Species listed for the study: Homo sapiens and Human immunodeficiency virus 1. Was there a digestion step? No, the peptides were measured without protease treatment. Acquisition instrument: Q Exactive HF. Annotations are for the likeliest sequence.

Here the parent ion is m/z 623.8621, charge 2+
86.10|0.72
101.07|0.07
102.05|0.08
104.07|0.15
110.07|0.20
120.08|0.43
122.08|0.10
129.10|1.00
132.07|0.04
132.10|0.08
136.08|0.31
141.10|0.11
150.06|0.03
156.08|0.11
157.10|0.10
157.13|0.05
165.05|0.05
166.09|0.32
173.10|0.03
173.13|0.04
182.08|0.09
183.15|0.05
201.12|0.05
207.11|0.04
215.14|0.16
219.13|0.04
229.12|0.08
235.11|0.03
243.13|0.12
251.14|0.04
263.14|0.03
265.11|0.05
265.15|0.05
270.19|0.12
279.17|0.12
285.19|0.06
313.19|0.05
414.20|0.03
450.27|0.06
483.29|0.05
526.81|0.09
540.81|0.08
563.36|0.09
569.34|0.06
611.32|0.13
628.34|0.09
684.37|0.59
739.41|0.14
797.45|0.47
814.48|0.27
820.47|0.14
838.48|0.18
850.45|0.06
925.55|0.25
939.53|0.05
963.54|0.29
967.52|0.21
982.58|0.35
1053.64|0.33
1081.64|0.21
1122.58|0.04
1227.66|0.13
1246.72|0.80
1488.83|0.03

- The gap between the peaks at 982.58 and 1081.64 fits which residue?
  The separation is 99.06, consistent with valine (V) at residue mass 99.07.

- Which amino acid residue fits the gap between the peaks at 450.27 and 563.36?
  The separation is 113.09, consistent with leucine or isoleucine (L/I) at residue mass 113.08.

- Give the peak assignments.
  166.09,y1 +F
265.15,y2 +V
450.27,y4 +KG
563.36,y5 +I
569.34,b5
684.37,b6 +D
797.45,b7 +I
925.55,b8 +K
982.58,b9 +G
1081.64,b10 +V
157.13,a2
1053.64,a10
1246.72,precursor
285.19,int KGV
86.10,imm L/I
102.05,imm E
120.08,imm F

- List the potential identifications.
  AIREVDIKGVF
Certainty: high, 99%

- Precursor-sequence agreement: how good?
  m/z (calc) = 623.8613; error = +1.2 ppm.

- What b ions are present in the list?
  b5, b6, b7, b8, b9 and b10.

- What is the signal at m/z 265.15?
  At m/z 265.15 the ion is y2, which denotes the last 2 residues (VF), charge 1+.